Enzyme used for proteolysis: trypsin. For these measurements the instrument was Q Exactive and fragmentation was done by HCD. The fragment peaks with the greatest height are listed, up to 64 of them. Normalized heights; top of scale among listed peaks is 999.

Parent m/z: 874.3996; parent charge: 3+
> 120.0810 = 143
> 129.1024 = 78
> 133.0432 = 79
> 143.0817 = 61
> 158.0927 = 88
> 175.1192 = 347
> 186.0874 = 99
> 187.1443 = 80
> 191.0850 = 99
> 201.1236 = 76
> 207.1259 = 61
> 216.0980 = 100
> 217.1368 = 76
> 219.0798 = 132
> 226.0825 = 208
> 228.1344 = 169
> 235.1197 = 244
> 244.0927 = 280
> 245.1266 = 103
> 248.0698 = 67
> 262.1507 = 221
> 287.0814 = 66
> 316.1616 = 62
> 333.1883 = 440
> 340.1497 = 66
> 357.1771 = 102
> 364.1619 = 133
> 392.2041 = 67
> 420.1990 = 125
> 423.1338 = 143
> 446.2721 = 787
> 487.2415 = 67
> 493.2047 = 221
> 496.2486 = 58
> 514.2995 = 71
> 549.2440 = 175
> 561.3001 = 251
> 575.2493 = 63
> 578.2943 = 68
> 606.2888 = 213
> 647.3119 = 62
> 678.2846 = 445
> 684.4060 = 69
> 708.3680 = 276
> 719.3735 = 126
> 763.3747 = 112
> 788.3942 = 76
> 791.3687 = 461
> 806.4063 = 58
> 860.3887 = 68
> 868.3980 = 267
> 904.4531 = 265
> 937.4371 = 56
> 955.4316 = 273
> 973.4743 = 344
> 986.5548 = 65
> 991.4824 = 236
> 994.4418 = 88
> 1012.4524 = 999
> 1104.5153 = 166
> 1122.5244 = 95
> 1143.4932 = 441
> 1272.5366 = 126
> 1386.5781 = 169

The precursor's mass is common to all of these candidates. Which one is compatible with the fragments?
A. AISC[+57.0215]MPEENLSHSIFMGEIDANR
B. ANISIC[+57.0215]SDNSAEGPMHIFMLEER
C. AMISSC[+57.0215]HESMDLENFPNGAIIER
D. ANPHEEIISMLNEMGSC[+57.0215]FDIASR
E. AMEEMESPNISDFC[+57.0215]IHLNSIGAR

Answer: D, ANPHEEIISMLNEMGSC[+57.0215]FDIASR. Matched b and y ions: 1 for A, 2 for B, 1 for C, 21 for D and 1 for E.

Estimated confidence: firm, 99%
Peak identities:
| m/z | ion |
|---|---|
| 175.1192 | y1 |
| 262.1507 | y2 |
| 333.1883 | y3 |
| 446.2721 | y4 |
| 561.3001 | y5 |
| 708.3680 | y6 |
| 868.3980 | y7 |
| 955.4316 | y8 |
| 1012.4524 | y9 |
| 1143.4932 | y10 |
| 1272.5366 | y11 |
| 1386.5781 | y12 |
| 186.0874 | b2 |
| 420.1990 | b4 |
| 549.2440 | b5 |
| 678.2846 | b6 |
| 791.3687 | b7 |
| 904.4531 | b8 |
| 991.4824 | b9 |
| 496.2486 | b9++ |
| 1122.5244 | b10 |
| 245.1266 | y2-NH3 |
| 316.1616 | y3-NH3 |
| 994.4418 | y9-H2O |
| 973.4743 | b9-H2O |
| 487.2415 | b9-H2O++ |
| 1104.5153 | b10-H2O |
| 158.0927 | a2 |
| 392.2041 | a4 |
| 763.3747 | a7 |
| 191.0850 | int(SM-CO) |
| 201.1236 | int(IS) |
| 207.1259 | int(PH-CO) |
| 216.0980 | int(NE-CO) |
| 219.0798 | int(SM) |
| 226.0825 | int(NE-H2O) |
| 228.1344 | int(LN) |
| 235.1197 | int(PH) |
| 244.0927 | int(NE) |
| 248.0698 | int(SC[+57.0215]) |
| 357.1771 | int(LNE) |
| 364.1619 | int(PHE) |
| 423.1338 | int(C[+57.0215]FD) |
| 493.2047 | int(PHEE) |
| 606.2888 | int(PHEEI) |
| 719.3735 | int(PHEEII) |
| 120.0810 | immonium F |
| 133.0432 | immonium C(cam) |